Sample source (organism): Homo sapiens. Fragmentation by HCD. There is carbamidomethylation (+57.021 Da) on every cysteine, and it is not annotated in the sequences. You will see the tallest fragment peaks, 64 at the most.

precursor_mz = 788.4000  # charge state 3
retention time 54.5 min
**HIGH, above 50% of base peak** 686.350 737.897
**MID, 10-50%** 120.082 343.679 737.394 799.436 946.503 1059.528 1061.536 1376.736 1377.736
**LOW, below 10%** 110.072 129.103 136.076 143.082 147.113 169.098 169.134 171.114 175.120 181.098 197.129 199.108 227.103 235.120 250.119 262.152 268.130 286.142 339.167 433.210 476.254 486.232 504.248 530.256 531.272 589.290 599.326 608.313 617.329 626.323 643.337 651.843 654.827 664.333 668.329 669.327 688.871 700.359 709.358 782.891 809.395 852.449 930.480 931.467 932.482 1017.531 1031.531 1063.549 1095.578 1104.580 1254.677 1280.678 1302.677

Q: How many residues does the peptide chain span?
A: Peptide length = 22 residues.

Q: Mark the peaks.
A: [(120.082, "F immonium"), (143.082, "int. AA"), (169.134, "a2"), (171.114, "int. PT-CO"), (175.120, "y1"), (181.098, "int. PT-H2O"), (197.129, "b2"), (199.108, "int. PT"), (227.103, "int. EP"), (262.152, "y2"), (286.142, "y5-H2O++"), (343.679, "y6++"), (504.248, "int. PTSAF"), (531.272, "b10++"), (589.290, "y5"), (617.329, "int. PTSAFL"), (643.337, "y12-NH3++"), (651.843, "y12++"), (668.329, "y6-H2O"), (669.327, "y6-NH3"), (686.350, "y6"), (700.359, "b14-H2O++"), (709.358, "b14++"), (782.891, "b15++"), (799.436, "y7"), (932.482, "b9"), (946.503, "y8"), (1017.531, "y9"), (1061.536, "b10"), (1104.580, "y10"), (1302.677, "y12")]

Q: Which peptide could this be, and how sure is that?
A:
1. PVQRPPDAAEPTSAFLPPTESR (90%)

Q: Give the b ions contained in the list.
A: b2, b9, b10, b14 and b15.